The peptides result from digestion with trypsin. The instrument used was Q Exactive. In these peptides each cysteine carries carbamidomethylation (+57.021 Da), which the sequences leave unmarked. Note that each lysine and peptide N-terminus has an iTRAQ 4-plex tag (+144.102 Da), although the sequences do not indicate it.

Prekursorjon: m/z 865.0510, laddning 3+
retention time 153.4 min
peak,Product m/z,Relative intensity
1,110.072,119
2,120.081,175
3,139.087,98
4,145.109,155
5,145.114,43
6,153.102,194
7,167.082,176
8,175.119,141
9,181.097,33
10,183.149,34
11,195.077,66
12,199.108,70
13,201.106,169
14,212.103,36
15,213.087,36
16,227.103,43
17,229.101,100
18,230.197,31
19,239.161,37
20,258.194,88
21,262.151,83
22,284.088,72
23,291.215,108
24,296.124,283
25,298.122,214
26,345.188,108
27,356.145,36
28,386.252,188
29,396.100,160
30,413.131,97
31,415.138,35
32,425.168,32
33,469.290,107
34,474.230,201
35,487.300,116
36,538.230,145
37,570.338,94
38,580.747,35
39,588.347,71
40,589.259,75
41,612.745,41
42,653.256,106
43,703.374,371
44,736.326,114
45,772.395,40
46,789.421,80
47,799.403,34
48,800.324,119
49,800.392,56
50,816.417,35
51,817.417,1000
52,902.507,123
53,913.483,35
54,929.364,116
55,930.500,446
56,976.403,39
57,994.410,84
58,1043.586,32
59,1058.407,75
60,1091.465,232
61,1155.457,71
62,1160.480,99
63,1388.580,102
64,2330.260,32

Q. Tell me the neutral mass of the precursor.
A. With 1.00728 as the proton mass, (m/z − 1.00728) × 3 = 2592.131 Da.

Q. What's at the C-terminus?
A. Arginine, R.

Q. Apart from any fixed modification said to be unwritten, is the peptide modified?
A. Yes, it bears phosphorylation on S11 and oxidation on M18.

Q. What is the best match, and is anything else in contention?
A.
* LQTTDNLLPMS(+79.97)PEEFDEM(+15.99)SR - 0.99

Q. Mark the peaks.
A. b(6) (817.417), b(7) (930.500), b(5) (703.374), y(9)-CH4SO (1091.465), y(4)-CH4SO (474.230), b(2) (386.252), Imm-F (120.081), int PM-CO (201.106), int PMS(+79.97) (396.100), tag ion (145.109), y(4) (538.230), y(1) (175.119), a(7) (902.507), y(6) (800.324), b(3) (487.300), y(7) (929.364), y(6)-CH4SO (736.326), y(3)-CH4SO (345.188), b(3)-H2O (469.290), y(5) (653.256), int PM (229.101), b(4)-H2O (570.338), b(1) (258.194), y(8)-CH4SO (994.410), y(2) (262.151), a(6) (789.421), y(5)-CH4SO (589.259), y(8) (1058.407), b(4) (588.347), y(9) (1155.457), int PE-CO (199.108), b(6)-NH3 (800.392), int PE (227.103), y(10)-H3PO4 2+ (612.745), int PEE (356.145), b(7)-NH3 (913.483), b(6)-H2O (799.403), b(8) (1043.586), a(1) (230.197)

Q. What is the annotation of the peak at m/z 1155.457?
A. m/z 1155.457 is identified as y(9), representing the last 9 residues (PEEFDEMSR), charge 1+.

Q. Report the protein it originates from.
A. Signal transducer and activator of transcription 1 (Stat1, P42225), residues 717 to 736.